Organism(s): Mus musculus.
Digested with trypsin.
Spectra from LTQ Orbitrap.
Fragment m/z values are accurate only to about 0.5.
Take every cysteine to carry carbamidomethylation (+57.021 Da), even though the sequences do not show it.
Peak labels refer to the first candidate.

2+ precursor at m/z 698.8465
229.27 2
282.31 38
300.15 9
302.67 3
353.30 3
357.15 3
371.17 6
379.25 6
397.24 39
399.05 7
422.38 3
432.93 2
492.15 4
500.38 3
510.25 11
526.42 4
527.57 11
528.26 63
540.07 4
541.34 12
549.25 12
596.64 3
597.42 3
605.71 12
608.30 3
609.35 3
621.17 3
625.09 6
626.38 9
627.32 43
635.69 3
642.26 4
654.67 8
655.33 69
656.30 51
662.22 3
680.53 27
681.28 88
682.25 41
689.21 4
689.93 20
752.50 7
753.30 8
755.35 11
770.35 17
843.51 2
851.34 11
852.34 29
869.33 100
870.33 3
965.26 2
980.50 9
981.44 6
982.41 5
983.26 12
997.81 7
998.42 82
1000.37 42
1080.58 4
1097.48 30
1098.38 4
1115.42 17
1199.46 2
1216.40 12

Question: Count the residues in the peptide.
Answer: A total of 12 residues.

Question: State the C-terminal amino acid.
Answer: R, arginine.

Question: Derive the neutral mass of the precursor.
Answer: 1395.678 Da, the result of (m/z minus 1.00728) times 2.

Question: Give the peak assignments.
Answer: y2 at 282.31, b3 at 300.15, a4 at 371.17, y3-18 at 379.25, y3 at 397.24, b4 at 399.05, b5-18 or y4-18 at 510.25, y4 or b5 at 528.26, y9^2 at 549.25, y10^2 at 605.71, y5 at 627.32, b6 at 642.26, prec-18^2 at 689.93, b7-17 at 753.30, y6 at 755.35, b7 at 770.35, y7-18 or b8-18 at 851.34, b8-17 or y7-17 at 852.34, y7 at 869.33, y7 M+1 at 870.33, y8-18 at 980.50, y8 at 998.42, b9 at 1000.37, y9 at 1097.48, b10 at 1115.42, b11-17 at 1199.46, b11 at 1216.40

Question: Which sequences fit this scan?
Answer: ADIVENQVMDTR(+6)
Est. probability: 99%

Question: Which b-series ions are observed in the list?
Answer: b3, b4, b6, b7, b9, b10 and b11.